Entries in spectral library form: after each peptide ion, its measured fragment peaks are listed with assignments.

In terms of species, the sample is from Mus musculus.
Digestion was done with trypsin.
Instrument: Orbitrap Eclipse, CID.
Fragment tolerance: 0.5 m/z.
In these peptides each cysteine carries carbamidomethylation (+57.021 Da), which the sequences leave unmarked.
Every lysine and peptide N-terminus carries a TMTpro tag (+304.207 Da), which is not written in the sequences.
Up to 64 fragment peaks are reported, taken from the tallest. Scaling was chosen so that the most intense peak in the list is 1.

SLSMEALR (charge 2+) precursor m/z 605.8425
<peaks>
175.1|0.02
230.2|0.01
232.3|0.01
271.3|0.02
305.3|0.01
342.3|0.01
359.3|0.11 [y3]
392.3|0.03 [b1]
426.8|0.04
451.4|0.02
452.1|0.01
457.3|0.01
460.4|0.02
462.3|0.02
488.6|0.01
505.5|0.02
508.4|0.01
514.4|0.02
521.9|0.02
527.6|0.02
564.5|0.02 [a3]
566.6|0.02
567.7|0.01
570.7|0.06
574.0|0.10
579.6|0.02
584.8|0.08
587.8|0.03
590.7|0.01
591.1|0.01
592.3|0.02
592.8|0.02
595.0|0.01
597.1|0.17 [parent-H2O++]
619.4|0.02
705.5|0.01
706.3|0.02
723.6|0.04 [b4]
793.6|0.01
819.6|0.05 [y7]
824.6|0.01
828.4|0.03
830.4|0.01
852.6|0.20 [b5]
906.7|0.02
923.7|0.14 [b6]
979.7|0.06
981.6|0.03
1008.7|0.01
1032.7|0.01
1033.5|0.01
1036.2|0.01
1036.7|0.09 [b7]
1049.7|0.09
1050.7|1.00
1051.6|0.07
1052.7|0.09
1053.6|0.05
1054.6|0.10
1055.7|0.08
1079.7|0.06
1080.5|0.01
1082.7|0.01
</peaks>
Estimated confidence: 99%